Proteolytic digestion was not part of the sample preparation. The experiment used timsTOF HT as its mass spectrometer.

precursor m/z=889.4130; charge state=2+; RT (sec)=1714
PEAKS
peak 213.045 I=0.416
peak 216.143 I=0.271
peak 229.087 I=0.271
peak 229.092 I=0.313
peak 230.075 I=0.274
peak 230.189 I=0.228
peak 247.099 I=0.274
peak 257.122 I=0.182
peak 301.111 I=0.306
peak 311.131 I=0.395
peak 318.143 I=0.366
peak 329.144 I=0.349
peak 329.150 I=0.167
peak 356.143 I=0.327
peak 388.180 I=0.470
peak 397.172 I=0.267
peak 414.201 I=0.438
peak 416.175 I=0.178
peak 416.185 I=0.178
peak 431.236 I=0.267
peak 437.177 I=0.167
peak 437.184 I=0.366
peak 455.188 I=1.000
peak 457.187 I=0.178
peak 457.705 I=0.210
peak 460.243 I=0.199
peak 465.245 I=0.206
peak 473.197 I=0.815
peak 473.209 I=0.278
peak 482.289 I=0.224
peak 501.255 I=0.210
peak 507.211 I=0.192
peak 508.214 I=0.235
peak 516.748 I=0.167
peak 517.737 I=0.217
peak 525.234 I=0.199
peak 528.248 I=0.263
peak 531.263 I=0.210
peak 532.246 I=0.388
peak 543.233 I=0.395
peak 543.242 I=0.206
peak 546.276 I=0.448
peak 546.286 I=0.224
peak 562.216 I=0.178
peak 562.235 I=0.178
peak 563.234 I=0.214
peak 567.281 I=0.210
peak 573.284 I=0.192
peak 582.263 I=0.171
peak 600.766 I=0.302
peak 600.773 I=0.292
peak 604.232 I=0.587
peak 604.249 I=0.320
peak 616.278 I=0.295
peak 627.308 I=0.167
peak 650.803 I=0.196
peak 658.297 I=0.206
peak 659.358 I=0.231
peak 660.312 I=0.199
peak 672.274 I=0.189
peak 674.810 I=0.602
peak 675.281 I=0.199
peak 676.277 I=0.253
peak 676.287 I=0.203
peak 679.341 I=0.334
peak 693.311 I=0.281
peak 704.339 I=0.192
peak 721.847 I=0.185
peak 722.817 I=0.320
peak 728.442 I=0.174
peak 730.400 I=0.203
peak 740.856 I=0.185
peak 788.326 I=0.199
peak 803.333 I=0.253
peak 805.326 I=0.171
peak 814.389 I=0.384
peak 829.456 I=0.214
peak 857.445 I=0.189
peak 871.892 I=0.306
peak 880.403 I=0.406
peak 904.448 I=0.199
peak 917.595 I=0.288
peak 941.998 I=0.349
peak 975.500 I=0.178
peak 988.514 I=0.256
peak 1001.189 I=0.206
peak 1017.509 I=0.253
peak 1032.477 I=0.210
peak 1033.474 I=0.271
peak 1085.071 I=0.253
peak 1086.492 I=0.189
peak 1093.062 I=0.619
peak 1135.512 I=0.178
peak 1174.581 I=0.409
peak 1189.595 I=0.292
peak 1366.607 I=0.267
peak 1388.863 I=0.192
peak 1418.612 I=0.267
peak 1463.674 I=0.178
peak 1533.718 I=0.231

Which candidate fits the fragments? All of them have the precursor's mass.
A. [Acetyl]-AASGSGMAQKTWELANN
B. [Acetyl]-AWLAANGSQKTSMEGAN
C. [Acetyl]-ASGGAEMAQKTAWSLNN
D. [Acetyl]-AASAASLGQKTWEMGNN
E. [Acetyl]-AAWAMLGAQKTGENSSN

(A)
Count of matched b and y ions: 12 for A, 0 for B, 5 for C, 2 for D and 3 for E.

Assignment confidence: secure, 99%
Identified fragments: y2-H2O+ = 229.092, y2-NH3+ = 230.075, y2+ = 247.099, y3-NH3+ = 301.111, b4-H2O+ = 311.131, y3+ = 318.143, b4+ = 329.144, a5+ = 388.180, y4-NH3+ = 414.201, b5+ = 416.175, b6-H2O+ = 455.188, b10-NH3++ = 457.705, b6+ = 473.197, b11++ = 516.748, y5-NH3+ = 543.242, b12-H2O++ = 600.773, b7+ = 604.232, b8+ = 675.281, b14-H2O++ = 721.847, b9+ = 803.333, b16-H2O++ = 814.389, parent-H2O++ = 880.403, y8+ = 975.500, b11+ = 1032.477, b11+ iso1 = 1033.474, y10+ = 1174.581